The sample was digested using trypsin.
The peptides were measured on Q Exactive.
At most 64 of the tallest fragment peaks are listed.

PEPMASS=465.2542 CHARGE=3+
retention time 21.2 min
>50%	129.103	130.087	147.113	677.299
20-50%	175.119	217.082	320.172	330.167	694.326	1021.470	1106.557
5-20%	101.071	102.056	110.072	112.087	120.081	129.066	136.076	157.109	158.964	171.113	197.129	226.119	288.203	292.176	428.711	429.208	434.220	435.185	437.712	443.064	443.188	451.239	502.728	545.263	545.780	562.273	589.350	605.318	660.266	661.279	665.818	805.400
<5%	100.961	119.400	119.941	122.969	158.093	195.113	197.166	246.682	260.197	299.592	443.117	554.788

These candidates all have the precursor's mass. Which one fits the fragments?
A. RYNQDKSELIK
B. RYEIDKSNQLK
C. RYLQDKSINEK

Answer: A
Matching the b and y ions to the spectrum gives 9 for A, 3 for B and 2 for C.

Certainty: confident
Peak labels: 101.071 Imm-Q, 102.056 Imm-E, 112.087 Imm-R-NH3, 129.103 y1-H2O, 130.087 y1-NH3, 136.076 Imm-Y, 147.113 y1, 217.082 int SE, 260.197 y2, 292.176 a2, 320.172 b2, 330.167 int SEL, 434.220 b3, 437.712 b7-H2O++, 502.728 b8-NH3++, 562.273 b4, 589.350 y5, 660.266 b5-NH3, 677.299 b5, 805.400 b6, 1021.470 b8